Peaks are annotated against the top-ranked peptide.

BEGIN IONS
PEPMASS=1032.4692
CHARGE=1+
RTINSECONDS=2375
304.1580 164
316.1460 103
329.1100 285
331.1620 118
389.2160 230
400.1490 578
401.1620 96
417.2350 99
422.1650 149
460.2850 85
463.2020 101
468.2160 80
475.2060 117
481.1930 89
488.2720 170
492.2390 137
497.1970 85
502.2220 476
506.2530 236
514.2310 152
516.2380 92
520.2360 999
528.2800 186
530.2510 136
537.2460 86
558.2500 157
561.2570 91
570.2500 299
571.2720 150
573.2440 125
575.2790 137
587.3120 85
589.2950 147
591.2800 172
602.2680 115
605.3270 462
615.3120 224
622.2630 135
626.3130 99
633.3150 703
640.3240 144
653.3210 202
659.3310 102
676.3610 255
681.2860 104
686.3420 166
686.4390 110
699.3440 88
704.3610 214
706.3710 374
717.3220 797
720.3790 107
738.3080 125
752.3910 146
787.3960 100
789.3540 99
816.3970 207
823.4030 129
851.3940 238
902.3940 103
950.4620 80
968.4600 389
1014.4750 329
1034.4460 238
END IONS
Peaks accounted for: y2 +M(ox)Y = 329.1100, y3 +A = 400.1490, y5 +GI = 570.2500, y6 +F = 717.3220, y7 +V = 816.3970, b3 +SEV = 316.1460, b4 +F = 463.2020, b5 +G = 520.2360, b6 +I = 633.3150, b7 +A = 704.3610, b8 +M(ox) = 851.3940, y5-CH4SO = 506.2530, y6-CH4SO = 653.3210, y7-CH4SO = 752.3910, b5-H2O = 502.2220, b6-H2O = 615.3120, b7-H2O = 686.3420, b8-CH4SO = 787.3960, a5 = 492.2390, a6 = 605.3270, a7 = 676.3610, a8 = 823.4030, p-CH4SO = 968.4600, p-H2O = 1014.4750, internal VFG = 304.1580, internal FGIA = 389.2160
Proposed peptide: SEVFGIAM(ox)Y, 99%
PTMs: oxidation on M8 | Precursor error: -1.4 ppm | Matched intensity: 63% | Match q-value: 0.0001 | Measured neutral mass: 1031.462 Da | Residues whose order the peaks leave open: S1-E2

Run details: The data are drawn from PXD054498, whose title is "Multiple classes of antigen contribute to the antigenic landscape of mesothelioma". Sampled organism(s): Homo sapiens. Conditions of this sample: material: pleural effusion cells; clinical group: epithelioid malignant pleural mesothelioma; extract: HLA class I peptides (W6/32 immunoprecipitation). Digestion: none; peptides measured without protease treatment. Mass spectrometer: Bruker Daltonics timsTOF series.